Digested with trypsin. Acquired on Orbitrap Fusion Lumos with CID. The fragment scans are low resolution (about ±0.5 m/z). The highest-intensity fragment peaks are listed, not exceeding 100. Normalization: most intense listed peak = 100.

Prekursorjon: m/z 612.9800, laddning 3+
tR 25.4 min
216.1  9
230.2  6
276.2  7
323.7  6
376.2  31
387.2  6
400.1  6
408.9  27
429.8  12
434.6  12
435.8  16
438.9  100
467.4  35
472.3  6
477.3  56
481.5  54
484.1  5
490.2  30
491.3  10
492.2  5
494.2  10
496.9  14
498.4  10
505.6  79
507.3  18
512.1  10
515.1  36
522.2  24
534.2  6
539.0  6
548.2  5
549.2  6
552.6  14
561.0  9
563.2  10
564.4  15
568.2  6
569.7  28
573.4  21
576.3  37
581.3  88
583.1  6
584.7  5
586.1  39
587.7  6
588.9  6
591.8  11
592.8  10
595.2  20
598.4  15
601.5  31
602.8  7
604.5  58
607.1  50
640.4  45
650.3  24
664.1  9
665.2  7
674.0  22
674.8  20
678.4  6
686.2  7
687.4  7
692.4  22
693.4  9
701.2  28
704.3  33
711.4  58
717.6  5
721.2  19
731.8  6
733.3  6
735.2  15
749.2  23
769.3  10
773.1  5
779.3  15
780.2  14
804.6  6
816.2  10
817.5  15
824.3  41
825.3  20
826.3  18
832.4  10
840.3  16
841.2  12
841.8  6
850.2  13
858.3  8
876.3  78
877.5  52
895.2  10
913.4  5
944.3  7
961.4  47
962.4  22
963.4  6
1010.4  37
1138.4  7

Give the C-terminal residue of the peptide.
Lysine (K).

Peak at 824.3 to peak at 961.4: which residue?
gap=137.1; residue=histidine (H); residue mass=137.1

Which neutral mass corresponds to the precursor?
1835.918 Da [(m/z − 1.00728) × 3].

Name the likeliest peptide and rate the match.
- [TMT6plex]-AYVTC[Carbamidomethyl]HPSSDNK[TMT6plex] (99%)

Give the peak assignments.
y1	376.2
y6-H2O^2+	429.8
y6^2+	438.9
b6^2+	481.5
y2	490.2
y2 iso1	491.3
y7^2+	507.3
b3	563.2
b8-H2O^2+	564.4
b8^2+	573.4
precursor-H2O^3+	607.1
y4	692.4
y4 iso1	693.4
y11^2+	769.3
y5	779.3
b5	824.3
b5 iso1	825.3
y6	876.3
y6 iso1	877.5
b6	961.4
b6 iso1	962.4

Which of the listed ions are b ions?
b3, b5, b6 and b8.

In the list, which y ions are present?
y1, y2, y4, y5, y6, y7 and y11.